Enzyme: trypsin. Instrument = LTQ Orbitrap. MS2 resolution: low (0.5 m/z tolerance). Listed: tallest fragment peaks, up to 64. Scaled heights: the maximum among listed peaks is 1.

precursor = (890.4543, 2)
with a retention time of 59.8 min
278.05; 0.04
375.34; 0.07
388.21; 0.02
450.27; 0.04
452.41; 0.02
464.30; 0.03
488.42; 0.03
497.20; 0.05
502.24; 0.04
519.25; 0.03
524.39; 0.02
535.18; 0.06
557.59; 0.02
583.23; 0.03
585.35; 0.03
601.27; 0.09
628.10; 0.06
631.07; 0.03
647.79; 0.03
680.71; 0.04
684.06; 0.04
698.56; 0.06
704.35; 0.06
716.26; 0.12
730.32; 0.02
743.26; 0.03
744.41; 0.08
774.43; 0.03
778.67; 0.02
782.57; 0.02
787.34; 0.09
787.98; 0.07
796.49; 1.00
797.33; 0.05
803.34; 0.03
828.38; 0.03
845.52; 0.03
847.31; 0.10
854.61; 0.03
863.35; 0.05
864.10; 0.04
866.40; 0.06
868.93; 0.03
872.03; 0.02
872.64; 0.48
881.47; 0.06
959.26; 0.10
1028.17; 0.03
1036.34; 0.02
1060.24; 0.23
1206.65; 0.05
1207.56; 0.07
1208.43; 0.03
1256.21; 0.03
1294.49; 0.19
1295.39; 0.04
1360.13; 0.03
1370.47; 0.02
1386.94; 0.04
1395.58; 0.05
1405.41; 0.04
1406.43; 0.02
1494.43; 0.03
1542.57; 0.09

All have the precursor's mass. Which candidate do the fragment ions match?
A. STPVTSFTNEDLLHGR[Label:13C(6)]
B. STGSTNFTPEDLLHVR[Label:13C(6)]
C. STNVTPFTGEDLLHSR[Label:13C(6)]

Candidate A, STPVTSFTNEDLLHGR[Label:13C(6)]. Match counts for b and y ions: 17 for A, 2 for B and 3 for C.

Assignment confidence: firm
Assigned peaks: 583.23 = y5-H2O; 601.27 = y5; 647.79 = y11++; 716.26 = y6; 787.34 = y14-H2O++; 796.49 = y14++; 803.34 = b8-H2O; 828.38 = y7-NH3; 847.31 = y15++; 881.47 = prec-H2O++; 959.26 = y8; 1036.34 = a10; 1060.24 = y9; 1207.56 = y10; 1208.43 = y10 13C; 1294.49 = y11; 1295.39 = y11 13C; 1395.58 = y12; 1405.41 = b13; 1406.43 = b13 13C; 1542.57 = b14